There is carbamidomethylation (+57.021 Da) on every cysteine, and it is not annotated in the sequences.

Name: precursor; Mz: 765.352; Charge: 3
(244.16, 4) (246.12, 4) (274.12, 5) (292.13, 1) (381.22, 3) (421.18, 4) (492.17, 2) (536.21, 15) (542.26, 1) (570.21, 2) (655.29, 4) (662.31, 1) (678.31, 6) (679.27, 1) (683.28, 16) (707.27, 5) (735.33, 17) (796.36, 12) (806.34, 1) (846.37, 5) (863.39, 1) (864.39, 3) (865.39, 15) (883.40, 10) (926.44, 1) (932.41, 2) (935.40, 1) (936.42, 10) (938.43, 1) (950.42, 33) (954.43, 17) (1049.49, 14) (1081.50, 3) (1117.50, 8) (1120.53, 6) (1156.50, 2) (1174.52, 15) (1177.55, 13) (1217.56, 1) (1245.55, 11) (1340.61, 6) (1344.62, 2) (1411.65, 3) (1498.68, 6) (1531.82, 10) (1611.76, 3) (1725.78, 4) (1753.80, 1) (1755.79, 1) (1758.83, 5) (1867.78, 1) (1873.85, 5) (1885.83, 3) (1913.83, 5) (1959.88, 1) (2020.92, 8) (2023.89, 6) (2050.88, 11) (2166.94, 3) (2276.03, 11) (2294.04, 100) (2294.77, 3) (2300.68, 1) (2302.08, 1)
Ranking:
* (pyro)-QYFNFLSAYGAVSQGHCHPK 99%
Chemical formula: C105H144N28O29S
Theoretical neutral mass: 2293.0375 Da
Cleavages seen: 15 of 19
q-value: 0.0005
Peak identities:
244.16: y2
292.13: internal AYG
381.22: y3
492.17: internal GHCH
536.21: b4
655.29: a5
678.31: y5
683.28: b5
735.33: y6
796.36: b6
846.37: y7-NH3
863.39: y7
865.39: b7-H2O
883.40: b7
926.44: a8
932.41: y8-H2O
936.42: b8-H2O
950.42: y8
954.43: b8
1049.49: y9
1117.50: b9
1120.53: y10
1156.50: b10-H2O
1174.52: b10
1177.55: y11
1217.56: a11
1245.55: b11
1340.61: y12
1344.62: b12
1411.65: y13
1498.68: y14
1611.76: y15
1753.80: b16
1758.83: y16
1885.83: a17
1913.83: b17
2050.88: b18
2294.04: prec

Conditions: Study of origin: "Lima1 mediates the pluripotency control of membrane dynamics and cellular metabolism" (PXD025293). Species: Mus musculus. Proximity-biotinylated lysates (1 mg) digested with LysC/trypsin; biotinylated peptides enriched with anti-biotin antibody beads; C18 Stage tips; nanoElute C18 90 min gradient; timsTOF Pro positive mode PASEF. Experimental condition: treatment: proximity-dependent biotinylation of Lima1 interactors; extract: anti-biotin antibody enrichment of biotinylated peptides. Proteins were digested with trypsin. The spectra were recorded on timsTOF Pro. Processing: isotope clusters collapsed and converted to charge 1; other peaks left as measured.